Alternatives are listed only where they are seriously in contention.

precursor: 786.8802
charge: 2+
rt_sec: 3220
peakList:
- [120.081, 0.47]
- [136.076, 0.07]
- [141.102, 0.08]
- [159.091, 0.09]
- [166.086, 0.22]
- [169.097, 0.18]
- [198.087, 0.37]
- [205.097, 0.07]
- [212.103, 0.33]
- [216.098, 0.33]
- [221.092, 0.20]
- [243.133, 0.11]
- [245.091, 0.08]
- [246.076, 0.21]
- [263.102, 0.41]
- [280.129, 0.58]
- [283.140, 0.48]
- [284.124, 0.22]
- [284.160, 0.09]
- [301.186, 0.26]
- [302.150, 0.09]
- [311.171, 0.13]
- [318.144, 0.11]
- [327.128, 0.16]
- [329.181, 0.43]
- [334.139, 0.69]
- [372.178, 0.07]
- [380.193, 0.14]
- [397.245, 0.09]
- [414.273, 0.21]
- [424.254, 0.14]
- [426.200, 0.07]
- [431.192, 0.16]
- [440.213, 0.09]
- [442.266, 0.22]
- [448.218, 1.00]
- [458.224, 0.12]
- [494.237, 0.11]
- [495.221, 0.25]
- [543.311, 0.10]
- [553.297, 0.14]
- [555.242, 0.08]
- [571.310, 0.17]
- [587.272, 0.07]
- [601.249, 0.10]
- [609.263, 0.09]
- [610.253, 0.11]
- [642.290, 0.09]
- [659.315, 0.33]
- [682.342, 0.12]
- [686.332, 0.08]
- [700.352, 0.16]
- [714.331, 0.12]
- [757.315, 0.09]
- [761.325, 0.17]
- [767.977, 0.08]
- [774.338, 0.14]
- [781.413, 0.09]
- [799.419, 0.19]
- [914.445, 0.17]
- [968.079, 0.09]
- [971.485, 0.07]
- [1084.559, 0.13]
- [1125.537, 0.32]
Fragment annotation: 166.086 -> y(1) +F, 280.129 -> y(2) +N, 448.218 -> y(4) +PA, 659.315 -> y(6) +PN, 774.338 -> y(7) +D, 216.098 -> b(3) +GSA, 329.181 -> b(4) +L, 442.266 -> b(5) +L, 571.310 -> b(6) +E, 700.352 -> b(7) +E, 799.419 -> b(8) +V, 914.445 -> b(9) +D, 1125.537 -> b(11) +PN, 263.102 -> y(2)-17, 334.139 -> y(3)-17, 431.192 -> y(4)-17, 642.290 -> y(6)-17, 757.315 -> y(7)-17, 198.087 -> b(3)-18, 311.171 -> b(4)-18, 424.254 -> b(5)-18, 553.297 -> b(6)-18, 682.342 -> b(7)-18, 781.413 -> b(8)-18, 301.186 -> a(4), 414.273 -> a(5), 543.311 -> a(6), 141.102 -> int. PA-28, 169.097 -> int. PA, 212.103 -> int. PN, 243.133 -> int. LE, 283.140 -> int. NPA, 327.128 -> int. DPN, 372.178 -> int. LEE, 380.193 -> int. PNPA, 426.200 -> int. VDPN, 494.237 -> int. PNPAN, 120.081 -> imm F
Call: GSALLEEVDPNPANF, very strong, 99%
Modified residues: none
Organism: Homo sapiens
Precursor neutral mass: 1571.746 Da

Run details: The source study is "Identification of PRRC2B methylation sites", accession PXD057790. Biological source: Homo sapiens. Experimental condition: strain: HEK 293T; extract: chymotrypsin digest. The enzyme used for digestion was chymotrypsin. Fragmentation: HCD; instrument: Q Exactive.